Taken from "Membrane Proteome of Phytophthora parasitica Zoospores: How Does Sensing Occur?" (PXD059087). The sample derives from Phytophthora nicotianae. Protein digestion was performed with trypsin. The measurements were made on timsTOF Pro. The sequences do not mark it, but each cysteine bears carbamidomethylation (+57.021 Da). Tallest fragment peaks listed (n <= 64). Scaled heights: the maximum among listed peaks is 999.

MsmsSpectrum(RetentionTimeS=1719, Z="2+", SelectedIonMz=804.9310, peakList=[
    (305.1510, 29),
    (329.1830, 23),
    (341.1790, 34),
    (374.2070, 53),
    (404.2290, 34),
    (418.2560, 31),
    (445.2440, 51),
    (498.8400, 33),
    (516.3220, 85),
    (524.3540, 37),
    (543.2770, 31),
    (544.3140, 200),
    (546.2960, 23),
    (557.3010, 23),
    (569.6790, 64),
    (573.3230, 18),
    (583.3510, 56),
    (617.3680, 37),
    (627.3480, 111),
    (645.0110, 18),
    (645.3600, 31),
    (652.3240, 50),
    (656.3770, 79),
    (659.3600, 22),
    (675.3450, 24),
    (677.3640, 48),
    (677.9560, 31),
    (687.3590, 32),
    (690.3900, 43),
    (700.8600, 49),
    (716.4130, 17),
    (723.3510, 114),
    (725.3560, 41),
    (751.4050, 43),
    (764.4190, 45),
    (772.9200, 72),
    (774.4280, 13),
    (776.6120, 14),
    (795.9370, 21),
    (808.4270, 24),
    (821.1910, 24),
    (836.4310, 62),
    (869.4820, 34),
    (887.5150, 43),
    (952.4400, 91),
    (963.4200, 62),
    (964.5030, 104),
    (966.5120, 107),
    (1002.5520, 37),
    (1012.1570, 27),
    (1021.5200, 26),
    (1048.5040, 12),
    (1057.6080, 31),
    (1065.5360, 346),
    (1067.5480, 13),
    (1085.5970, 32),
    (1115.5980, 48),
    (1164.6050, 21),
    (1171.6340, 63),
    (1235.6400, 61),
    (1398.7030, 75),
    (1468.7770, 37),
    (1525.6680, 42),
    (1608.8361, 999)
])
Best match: PLYAVTQLAQTTM[Oxidation]R
Match confidence: firm
Modifications: oxidation on M13 | Monoisotopic mass: 1607.8341 Da | Intensity explained: 56% | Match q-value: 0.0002 | Residues the ladder does not order: P1-L2, A9-Q10, T11-R14
Annotation: 329.18 -> VTQ internal | 374.21 -> b3+ | 445.24 -> b4+ | 544.31 -> b5+ | 617.37 -> a6+ | 627.35 -> b6-H2O+ | 645.36 -> b6+ | 723.35 -> y6+ | 772.92 -> p-CH4SO++ | 836.43 -> y7+ | 869.48 -> b8-NH3+ | 1048.50 -> y9-NH3+ | 1057.61 -> a10+ | 1065.54 -> y9+ | 1085.60 -> b10+ | 1164.61 -> y10+ | 1235.64 -> y11+ | 1398.70 -> y12+ | 1608.84 -> p+